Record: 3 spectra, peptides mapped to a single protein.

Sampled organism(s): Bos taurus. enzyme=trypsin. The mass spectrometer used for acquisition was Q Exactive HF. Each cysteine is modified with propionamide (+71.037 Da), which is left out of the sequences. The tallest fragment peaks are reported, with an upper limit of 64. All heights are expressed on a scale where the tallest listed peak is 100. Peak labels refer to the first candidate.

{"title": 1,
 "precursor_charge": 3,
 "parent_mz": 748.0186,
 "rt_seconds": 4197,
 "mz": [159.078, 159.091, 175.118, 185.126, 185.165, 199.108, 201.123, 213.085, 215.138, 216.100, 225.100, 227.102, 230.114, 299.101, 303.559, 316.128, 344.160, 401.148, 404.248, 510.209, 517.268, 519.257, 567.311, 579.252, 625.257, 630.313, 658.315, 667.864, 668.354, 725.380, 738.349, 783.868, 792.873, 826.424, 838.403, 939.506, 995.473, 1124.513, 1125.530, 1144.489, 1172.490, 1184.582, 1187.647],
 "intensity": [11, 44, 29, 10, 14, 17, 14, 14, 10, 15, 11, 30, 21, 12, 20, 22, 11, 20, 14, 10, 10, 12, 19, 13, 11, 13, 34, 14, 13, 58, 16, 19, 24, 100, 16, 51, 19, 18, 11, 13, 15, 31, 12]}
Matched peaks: 404.248 y4; 567.311 y5; 668.354 y6; 725.380 y7; 826.424 y8; 939.506 y9; 1184.582 y12; 792.873 y15^2; 316.128 b2; 658.315 b5; 1172.490 b10; 783.868 y15-18^2; 738.349 b6-17; 199.108 int(PE-28); 201.123 int(SI); 215.138 int(LT); 227.102 int(PE); 230.114 int(TQ); 401.148 int(PEC); 159.091 W immonium
ID: WETQLPECGGMLTGTYGSIK
ID confidence: very strong

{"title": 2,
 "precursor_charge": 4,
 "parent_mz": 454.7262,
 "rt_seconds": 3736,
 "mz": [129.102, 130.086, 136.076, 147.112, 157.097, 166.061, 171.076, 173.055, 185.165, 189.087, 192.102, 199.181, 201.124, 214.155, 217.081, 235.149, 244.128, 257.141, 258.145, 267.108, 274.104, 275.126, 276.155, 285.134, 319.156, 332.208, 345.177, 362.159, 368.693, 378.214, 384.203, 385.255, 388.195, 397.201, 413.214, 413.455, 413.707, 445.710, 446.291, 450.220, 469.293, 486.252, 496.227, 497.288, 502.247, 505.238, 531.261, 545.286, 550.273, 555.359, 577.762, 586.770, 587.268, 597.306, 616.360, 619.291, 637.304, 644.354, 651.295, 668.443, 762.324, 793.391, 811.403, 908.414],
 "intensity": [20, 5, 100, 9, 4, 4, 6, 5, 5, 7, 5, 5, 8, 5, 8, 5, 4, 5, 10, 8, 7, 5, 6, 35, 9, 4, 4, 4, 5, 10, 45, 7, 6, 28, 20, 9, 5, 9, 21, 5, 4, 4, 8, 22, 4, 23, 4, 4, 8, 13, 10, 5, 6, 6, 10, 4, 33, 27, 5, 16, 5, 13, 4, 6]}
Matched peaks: 147.112 y1; 276.155 y2; 413.214 y3; 550.273 y4; 637.304 y5; 319.156 y5^2; 368.693 y6^2; 793.391 y7; 397.201 y7^2; 908.414 y8; 505.238 y9^2; 586.770 y10^2; 285.134 b2; 384.203 b3; 497.288 b4; 644.354 b5; 129.102 y1-18; 130.086 y1-17; 258.145 y2-18; 619.291 y5-18; 388.195 y7-18^2; 445.710 y8-18^2; 577.762 y10-18^2; 651.295 y11-18^2; 257.141 a2; 469.293 a4; 616.360 a5; 450.220 precursor-18^4; 157.097 int(GV); 173.055 int(DG); 189.087 int(TD-28); 217.081 int(TD); 244.128 int(GVS); 267.108 int(HE); 274.104 int(TDG); 275.126 int(HH); 362.159 int(SHH); 136.076 Y immonium; 587.268 y10^2 iso1
ID: FHVLFYTDGVSHHEK
ID confidence: very strong

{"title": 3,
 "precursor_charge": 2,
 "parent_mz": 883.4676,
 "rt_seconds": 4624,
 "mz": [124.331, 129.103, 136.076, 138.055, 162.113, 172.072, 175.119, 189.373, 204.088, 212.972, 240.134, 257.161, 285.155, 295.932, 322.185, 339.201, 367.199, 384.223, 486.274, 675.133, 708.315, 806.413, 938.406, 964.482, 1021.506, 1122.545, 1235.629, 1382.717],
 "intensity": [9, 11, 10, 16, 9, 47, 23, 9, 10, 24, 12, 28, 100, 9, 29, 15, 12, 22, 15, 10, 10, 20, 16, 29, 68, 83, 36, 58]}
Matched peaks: 175.119 y1; 322.185 y2; 806.413 y6; 964.482 y8; 1021.506 y9; 1122.545 y10; 1235.629 y11; 172.072 b2; 285.155 b3; 384.223 b4; 367.199 b4-17; 257.161 a3
ID: GNLVFLTGSAQNIEFR
ID confidence: very strong

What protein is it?
Cubilin (CUBN, F1MKV7).